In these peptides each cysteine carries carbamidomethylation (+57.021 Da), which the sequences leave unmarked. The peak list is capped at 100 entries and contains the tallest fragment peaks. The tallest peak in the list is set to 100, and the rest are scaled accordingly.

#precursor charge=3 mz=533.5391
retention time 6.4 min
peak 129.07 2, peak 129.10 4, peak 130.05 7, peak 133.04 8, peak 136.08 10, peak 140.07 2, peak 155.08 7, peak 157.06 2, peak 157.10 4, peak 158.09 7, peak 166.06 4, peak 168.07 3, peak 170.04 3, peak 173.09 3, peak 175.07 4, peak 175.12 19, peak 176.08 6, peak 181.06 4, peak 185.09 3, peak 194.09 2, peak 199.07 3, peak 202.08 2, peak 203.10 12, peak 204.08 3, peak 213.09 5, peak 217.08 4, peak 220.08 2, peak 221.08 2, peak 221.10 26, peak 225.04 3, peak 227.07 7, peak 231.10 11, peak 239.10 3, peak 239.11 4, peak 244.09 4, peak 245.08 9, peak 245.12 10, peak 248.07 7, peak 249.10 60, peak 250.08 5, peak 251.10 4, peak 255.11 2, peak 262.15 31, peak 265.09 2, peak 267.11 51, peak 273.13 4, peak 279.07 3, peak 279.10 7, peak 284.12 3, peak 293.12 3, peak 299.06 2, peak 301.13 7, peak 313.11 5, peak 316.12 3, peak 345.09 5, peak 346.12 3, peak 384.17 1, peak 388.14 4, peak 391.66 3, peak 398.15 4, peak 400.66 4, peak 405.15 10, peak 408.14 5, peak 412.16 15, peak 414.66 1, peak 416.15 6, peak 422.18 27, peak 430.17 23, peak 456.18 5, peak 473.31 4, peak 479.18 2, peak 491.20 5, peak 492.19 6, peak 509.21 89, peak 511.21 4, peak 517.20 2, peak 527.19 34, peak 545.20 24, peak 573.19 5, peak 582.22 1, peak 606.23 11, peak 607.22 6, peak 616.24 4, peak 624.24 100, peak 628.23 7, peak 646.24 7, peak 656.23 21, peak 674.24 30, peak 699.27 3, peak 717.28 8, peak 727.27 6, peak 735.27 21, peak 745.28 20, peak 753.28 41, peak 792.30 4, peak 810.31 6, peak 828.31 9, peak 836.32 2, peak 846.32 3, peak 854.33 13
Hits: {"EHYDEATEDSCSR": "almost certain"}
Chemical formula: C62H91N19O29S | Monoisotopic mass: 1597.5951 Da | Mass error: +0.2 ppm | Explained intensity: 79% | Cleavages seen: 11 of 12 | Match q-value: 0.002 | Order not fixed by the main ion series: E1-H2
Assigned peaks:
624.24: y5
509.21: y4
249.10: b2-H2O
267.11: b2
753.28: y6
527.19: b4-H2O
262.15: y2
674.24: b5
422.18: y3
545.20: b4
430.17: b3
656.23: b5-H2O
745.28: b6
175.12: y1
412.16: b3-H2O
854.33: y7
203.10: int TE-CO
606.23: y5-H2O
231.10: int TE
245.12: y2-NH3
405.15: y3-NH3
136.08: Imm-Y
828.31: b7-H2O
245.08: int DE
133.04: Imm-C(cam)
279.10: int YD
227.07: int DE-H2O
646.24: a5
301.13: int HY
155.08: int AT-H2O
248.07: int SC
158.09: y1-NH3
727.27: b6-H2O
492.19: y4-NH3
607.22: y5-NH3
416.15: int HYD
491.20: y4-H2O
213.09: int TE-H2O
408.14: int YDE
239.11: a2
273.13: int HY-CO
251.10: int YD-CO
217.08: int DE-CO
846.32: b7
346.12: int TED
316.12: int DEA
173.09: int AT
220.08: int SC-CO
479.18: b8-H2O 2+
255.11: y4 2+
836.32: y7-H2O
517.20: a4
414.66: b7-H2O 2+

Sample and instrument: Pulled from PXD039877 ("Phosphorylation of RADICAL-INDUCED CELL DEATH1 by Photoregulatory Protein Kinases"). Source organism: Arabidopsis thaliana. In vitro kinase assay with GST-RCD1 and GST-PPKs; SDS-PAGE, in-gel trypsin digestion, TiO2 phosphopeptide enrichment. The proteins were cleaved with trypsin. Note that the data were acquired on Q Exactive HF with HCD fragmentation.